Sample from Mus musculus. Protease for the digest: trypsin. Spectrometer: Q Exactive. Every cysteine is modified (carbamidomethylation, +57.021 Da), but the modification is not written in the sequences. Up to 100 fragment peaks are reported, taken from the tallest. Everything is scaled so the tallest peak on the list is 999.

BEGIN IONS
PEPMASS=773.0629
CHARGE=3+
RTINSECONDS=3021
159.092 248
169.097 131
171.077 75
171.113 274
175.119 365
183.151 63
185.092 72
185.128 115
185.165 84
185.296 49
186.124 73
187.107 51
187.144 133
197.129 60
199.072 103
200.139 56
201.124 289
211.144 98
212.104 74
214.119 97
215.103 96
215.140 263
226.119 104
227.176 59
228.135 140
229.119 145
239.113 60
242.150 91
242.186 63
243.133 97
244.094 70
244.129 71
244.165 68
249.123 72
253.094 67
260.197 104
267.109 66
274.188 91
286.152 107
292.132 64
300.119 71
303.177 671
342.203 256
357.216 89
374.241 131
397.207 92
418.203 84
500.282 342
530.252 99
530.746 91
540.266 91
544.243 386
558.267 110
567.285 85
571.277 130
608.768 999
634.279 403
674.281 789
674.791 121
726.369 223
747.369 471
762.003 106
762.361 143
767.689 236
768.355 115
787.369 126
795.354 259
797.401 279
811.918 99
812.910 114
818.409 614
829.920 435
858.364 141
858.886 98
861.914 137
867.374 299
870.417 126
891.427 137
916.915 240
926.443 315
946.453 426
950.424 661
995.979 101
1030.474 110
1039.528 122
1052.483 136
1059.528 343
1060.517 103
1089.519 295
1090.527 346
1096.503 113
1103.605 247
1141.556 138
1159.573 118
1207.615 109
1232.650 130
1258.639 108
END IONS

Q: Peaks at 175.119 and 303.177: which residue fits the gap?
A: The gap comes to 128.058. The residue that fits is glutamine (Q), residue mass 128.059.

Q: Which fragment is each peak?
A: y1 +R = 175.12 | y2 +Q = 303.18 | y3 +D = 418.20 | y5 +SE = 634.28 | y6 +L = 747.37 | y7 +A = 818.41 | y8 +Q = 946.45 | y9 +L = 1059.53 | b2 +IA = 185.13 | b7 = 726.37 | b12 = 1159.57 | b13 +V = 1258.64 | y2-17 = 286.15 | b12-18 = 1141.56 | b12-18^2+ = 571.28 | int(SFG) = 292.13

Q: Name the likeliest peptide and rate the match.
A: IALM(ox)GHSFGGATVLQALSEDQR, very high

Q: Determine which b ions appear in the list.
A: b2, b7, b12 and b13.

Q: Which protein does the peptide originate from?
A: Platelet-activating factor acetylhydrolase (Pla2g7, Q60963), residues 266 to 287.

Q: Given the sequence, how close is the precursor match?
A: Theoretical m/z = 773.0584, thus error = +5.9 ppm.